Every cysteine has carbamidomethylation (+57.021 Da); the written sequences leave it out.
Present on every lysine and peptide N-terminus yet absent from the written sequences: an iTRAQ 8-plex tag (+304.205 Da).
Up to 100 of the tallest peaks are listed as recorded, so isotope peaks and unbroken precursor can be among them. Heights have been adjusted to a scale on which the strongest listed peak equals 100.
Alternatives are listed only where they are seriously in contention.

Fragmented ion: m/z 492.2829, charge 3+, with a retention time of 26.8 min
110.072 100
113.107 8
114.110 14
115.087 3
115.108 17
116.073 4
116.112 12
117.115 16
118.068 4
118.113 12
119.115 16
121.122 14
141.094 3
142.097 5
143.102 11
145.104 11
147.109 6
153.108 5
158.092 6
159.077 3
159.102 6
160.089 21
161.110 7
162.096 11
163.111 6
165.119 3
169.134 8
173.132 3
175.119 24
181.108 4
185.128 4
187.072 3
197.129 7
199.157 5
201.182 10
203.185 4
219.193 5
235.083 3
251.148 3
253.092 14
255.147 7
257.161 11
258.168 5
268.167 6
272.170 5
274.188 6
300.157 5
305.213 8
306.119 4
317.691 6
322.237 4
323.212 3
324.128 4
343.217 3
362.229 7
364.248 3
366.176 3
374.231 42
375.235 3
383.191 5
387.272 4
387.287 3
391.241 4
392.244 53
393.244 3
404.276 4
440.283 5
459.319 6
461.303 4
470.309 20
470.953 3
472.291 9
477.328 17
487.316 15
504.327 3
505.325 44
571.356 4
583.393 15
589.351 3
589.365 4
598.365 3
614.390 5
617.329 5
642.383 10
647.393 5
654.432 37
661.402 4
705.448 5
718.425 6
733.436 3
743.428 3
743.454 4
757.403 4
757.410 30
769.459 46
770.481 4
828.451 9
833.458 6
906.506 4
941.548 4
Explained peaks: 175.12 (y1 +R), 274.19 (y2 +V), 387.27 (y3 +I), 647.39 (y5 +IM[Oxidation]), 718.43 (y6 +A), 833.46 (y7 +D), 392.24 (b1 +S), 505.33 (b2 +L), 642.38 (b3 +H), 757.41 (b4 +D), 828.45 (b5 +A), 941.55 (b6 +I), 158.09 (y1-17), 257.16 (y2-17), 470.31 (y4-64), 583.39 (y5-64), 654.43 (y6-64), 769.46 (y7-64), 487.32 (b2-18), 364.25 (a1), 477.33 (a2), 614.39 (a3), 470.95 (precursor-64^3), 159.08 (internal-DA-28), 185.13 (internal-AI), 187.07 (internal-DA), 253.09 (internal-HD), 300.16 (internal-DAI), 324.13 (internal-HDA), 366.18 (internal-LHD), 110.07 (imm H), 305.21 (cleaved tag), 113.11 (tag reporter), 114.11 (tag reporter), 115.11 (tag reporter), 116.11 (tag reporter), 117.12 (tag reporter), 118.11 (tag reporter), 119.12 (tag reporter), 121.12 (tag reporter), 393.24 (b1+i)
Candidate: SLHDAIM[Oxidation]IVR
Conf.: 99%
Modified residues: oxidation on M7
Theoretical neutral mass: 1473.8280 Da
Precursor mass error: -0.8 ppm
Intensity explained: 65%
Backbone bonds with an ion: 9 of 9
Protein: T-complex protein 1 subunit eta (Cct7, P80313)
Protein positions: 388-397
Residues the ladder does not order: none

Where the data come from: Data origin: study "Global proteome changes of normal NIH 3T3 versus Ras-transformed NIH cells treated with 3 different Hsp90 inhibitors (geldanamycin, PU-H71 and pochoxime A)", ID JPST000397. The sample is from Mus musculus. The sample: material: cultured fibroblast cells; time: 24 h treatment; medium: DMEM with 10% fetal bovine serum; mixed in run: normal NIH-3T3 and Ras-transformed NIH-3T3 cells treated with vehicle (DMSO), geldanamycin, PU-H71 or pochoxime A. Proteins were cut into peptides with trypsin. What were the spectra measured on? TripleTOF 5600.